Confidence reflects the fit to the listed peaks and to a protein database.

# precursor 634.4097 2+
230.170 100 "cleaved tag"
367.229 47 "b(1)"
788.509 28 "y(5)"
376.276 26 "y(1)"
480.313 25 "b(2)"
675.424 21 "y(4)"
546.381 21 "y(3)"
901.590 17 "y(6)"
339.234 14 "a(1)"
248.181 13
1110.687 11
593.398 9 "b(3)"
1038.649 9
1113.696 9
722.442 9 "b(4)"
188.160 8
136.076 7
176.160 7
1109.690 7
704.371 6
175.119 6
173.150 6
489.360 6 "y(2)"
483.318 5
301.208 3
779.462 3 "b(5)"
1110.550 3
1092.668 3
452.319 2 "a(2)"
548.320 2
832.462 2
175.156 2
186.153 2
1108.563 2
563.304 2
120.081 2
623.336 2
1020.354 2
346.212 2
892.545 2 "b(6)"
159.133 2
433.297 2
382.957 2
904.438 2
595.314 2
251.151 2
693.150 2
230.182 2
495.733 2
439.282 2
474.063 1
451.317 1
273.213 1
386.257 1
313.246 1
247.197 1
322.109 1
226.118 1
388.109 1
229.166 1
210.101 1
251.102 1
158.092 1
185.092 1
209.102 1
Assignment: [+229.1629]-HIIEGLK[+229.1629]
ID confidence: 0.99
Next best: none
Chemical formula: C53[13C]8H104N12[15N]2O14
Mass error: -1.3 ppm
Share of listed intensity explained: 67%
Backbone bonds with an ion: 6 of 6
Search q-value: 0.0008

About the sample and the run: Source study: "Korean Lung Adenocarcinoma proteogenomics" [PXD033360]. Organism: Homo sapiens. Conditions of this sample: material: lung tissue; clinical group: never-smoker lung adenocarcinoma without EGFR or ALK alteration; extract: tryptic peptides, high-pH reversed-phase fraction, global proteome; fraction: 14. Digestion of the proteins employed trypsin. Data were collected with HCD fragmentation on Q Exactive.